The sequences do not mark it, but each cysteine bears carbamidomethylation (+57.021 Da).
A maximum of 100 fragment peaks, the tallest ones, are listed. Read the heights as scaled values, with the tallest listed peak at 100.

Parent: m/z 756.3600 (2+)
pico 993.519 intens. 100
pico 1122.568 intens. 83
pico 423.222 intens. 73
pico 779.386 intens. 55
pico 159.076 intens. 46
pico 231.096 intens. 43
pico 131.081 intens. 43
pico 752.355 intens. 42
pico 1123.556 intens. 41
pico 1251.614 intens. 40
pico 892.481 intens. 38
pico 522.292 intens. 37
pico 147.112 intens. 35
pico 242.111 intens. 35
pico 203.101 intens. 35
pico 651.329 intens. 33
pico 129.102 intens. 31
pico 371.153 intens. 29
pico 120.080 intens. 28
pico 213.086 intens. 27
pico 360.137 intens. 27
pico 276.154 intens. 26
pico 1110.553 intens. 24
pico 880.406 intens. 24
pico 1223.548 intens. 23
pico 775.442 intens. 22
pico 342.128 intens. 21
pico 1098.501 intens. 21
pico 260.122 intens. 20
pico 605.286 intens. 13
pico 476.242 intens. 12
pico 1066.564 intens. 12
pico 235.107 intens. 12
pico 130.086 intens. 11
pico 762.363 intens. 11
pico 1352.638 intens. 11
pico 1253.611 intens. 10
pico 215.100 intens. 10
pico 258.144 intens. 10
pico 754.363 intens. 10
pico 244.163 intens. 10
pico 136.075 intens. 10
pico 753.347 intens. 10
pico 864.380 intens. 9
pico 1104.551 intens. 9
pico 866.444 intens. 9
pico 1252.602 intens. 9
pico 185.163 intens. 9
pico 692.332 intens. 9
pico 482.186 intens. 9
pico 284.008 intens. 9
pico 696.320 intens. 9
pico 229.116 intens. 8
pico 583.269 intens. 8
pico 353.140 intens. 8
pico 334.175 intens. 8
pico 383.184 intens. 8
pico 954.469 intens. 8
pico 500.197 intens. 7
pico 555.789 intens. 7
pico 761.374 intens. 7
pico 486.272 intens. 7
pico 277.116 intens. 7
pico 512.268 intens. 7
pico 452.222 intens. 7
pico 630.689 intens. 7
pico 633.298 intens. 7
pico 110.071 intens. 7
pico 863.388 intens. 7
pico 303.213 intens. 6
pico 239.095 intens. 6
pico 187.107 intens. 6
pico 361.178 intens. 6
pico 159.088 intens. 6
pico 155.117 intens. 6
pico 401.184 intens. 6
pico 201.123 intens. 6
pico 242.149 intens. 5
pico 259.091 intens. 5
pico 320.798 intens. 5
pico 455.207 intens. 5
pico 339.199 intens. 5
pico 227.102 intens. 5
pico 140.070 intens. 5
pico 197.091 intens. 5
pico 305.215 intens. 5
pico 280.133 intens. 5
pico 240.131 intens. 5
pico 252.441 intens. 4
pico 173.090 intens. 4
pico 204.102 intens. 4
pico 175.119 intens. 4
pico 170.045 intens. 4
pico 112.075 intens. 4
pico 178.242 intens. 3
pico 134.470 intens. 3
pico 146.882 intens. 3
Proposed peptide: SATEETLQEVFEK selected as M+1 (good, 90%)
PTMs: none | Formula: C65H103N15O26 | Monoisotopic mass: 1509.7199 Da | Backbone bonds with an ion: 11 of 12 | From protein: Nucleolin (NCL, P19338) | Protein positions: 496-508 | Species: Homo sapiens | Precursor neutral mass: 1510.705 Da (M+1 peak) | Stretches of unproven order: S1-A2
Explained peaks:
993.519 → y8
1122.568 → y9
423.222 → y3
779.386 → y6
159.076 → b2
231.096 → internal TE
131.081 → a2
1251.614 → y10
892.481 → y7
522.292 → y4
147.112 → y1
242.111 → b3-H2O
203.101 → internal TE-CO
651.329 → y5
129.102 → y1-H2O
371.153 → b4-H2O
120.080 → immonium F
213.086 → internal TE-H2O
360.137 → internal TEE
276.154 → y2
342.128 → internal TEE-H2O
260.122 → b3
130.086 → y1-NH3
762.363 → y6-NH3
1352.638 → y11
258.144 → y2-H2O
1104.551 → y9-H2O
229.116 → internal EV
500.197 → b5-H2O
761.374 → y6-H2O
277.116 → internal FE
201.123 → internal EV-CO
242.149 → internal LQ
259.091 → internal EE
173.090 → internal AT

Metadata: organism=Homo sapiens. Tandem mass spectra were obtained by HCD.